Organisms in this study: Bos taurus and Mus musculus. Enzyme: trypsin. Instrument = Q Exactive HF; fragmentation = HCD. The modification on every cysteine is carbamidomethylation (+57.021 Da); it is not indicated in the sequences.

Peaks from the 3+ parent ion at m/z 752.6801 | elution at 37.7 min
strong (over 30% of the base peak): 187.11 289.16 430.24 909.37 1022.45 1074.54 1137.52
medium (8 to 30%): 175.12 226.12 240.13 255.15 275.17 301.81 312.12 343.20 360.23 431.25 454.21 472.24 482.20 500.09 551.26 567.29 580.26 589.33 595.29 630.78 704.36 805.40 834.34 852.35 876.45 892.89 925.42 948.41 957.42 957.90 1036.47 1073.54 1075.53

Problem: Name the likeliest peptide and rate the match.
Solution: DVKEIYSHM[Oxidation]TCATDTQNVK, 99%

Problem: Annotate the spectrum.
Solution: a2 187.11, b3 343.20, y3 360.23, b4 472.24, b9-H2O++ 551.26, y5 589.33, y6 704.36, y7 805.40, b14++ 834.34, y8 876.45, y15++ 892.89, y16-CH4SO++ 925.42, y16-H2O++ 948.41, y16++ 957.42, y9 1036.47, y10 1137.52

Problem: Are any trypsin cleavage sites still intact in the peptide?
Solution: 1 altogether: after K3.

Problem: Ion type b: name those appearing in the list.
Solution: b3, b4 and b14.

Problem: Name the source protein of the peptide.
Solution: Guanine nucleotide-binding protein G(t) subunit alpha-1 (GNAT1, P04695, Bos taurus), residues 311 to 329; it is shared, with other genes numbering 3.